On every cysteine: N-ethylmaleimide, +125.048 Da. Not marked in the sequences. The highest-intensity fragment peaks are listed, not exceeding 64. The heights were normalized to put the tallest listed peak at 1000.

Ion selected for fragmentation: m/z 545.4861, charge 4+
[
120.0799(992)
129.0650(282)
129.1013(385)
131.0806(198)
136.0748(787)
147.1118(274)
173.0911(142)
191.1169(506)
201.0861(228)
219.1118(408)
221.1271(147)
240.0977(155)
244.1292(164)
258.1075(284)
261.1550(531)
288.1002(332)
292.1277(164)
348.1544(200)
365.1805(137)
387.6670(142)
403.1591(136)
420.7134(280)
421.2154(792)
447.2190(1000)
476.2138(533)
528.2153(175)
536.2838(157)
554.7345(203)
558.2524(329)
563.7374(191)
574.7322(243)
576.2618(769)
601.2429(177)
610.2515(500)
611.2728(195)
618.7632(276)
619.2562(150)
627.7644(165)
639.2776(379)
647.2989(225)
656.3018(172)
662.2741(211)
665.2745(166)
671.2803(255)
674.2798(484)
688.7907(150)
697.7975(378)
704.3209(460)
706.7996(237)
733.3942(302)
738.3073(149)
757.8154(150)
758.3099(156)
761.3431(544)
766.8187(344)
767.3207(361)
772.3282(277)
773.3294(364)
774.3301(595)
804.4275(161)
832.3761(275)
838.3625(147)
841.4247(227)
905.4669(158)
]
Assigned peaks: none
Interpretation: unidentified

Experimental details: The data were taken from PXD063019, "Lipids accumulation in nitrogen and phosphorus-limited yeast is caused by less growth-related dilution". The study's record names Yarrowia lipolytica and Rhodotorula toruloides. Sample conditions: strain: IFO0880; material: cells; method: label-free data-dependent acquisition, Orbitrap Fusion Lumos. The proteins underwent trypsin digestion. Note that fragmentation was by HCD.